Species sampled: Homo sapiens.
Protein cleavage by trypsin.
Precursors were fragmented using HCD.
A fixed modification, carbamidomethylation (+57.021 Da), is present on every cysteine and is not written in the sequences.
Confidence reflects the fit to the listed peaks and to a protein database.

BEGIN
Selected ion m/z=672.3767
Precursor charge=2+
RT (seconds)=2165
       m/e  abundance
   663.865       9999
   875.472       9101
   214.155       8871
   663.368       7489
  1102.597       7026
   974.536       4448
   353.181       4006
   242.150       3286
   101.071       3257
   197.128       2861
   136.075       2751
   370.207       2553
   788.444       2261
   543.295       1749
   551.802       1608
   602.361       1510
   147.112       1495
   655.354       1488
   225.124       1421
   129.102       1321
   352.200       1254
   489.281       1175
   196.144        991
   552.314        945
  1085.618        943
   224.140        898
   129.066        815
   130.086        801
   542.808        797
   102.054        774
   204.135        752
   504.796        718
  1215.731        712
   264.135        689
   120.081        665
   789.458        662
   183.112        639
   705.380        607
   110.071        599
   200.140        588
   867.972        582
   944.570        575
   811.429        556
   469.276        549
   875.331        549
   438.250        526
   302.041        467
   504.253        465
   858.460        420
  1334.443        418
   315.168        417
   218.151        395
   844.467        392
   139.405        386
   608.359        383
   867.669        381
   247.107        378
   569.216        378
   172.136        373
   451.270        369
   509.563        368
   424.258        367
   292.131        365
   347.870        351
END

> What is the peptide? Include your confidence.
QIQVSWLREGK 99%

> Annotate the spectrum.
- a1, 101.071
- imm(E), 102.054
- y1-H2O, 129.102
- y1-NH3, 130.086
- y1, 147.112
- y2, 204.135
- a2, 214.155
- b2-H2O, 224.140
- b2-NH3, 225.124
- b2, 242.150
- y3-H2O, 315.168
- b3-H2O, 352.200
- b3-NH3, 353.181
- b3, 370.207
- b4-H2O, 451.270
- b4, 469.276
- y4, 489.281
- y9++, 551.802
- y5, 602.361
- precursor-H2O++, 663.368
- precursor-NH3++, 663.865
- y6, 788.444
- y7, 875.472
- y8, 974.536
- y9, 1102.597

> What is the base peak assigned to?
The ion at m/z 663.865 is precursor-NH3++, corresponding to the whole peptide after loss of ammonia.

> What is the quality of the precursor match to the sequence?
+2.3 ppm, based on a calculated m/z of 672.3751.

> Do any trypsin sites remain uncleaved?
After R8; 1 in total.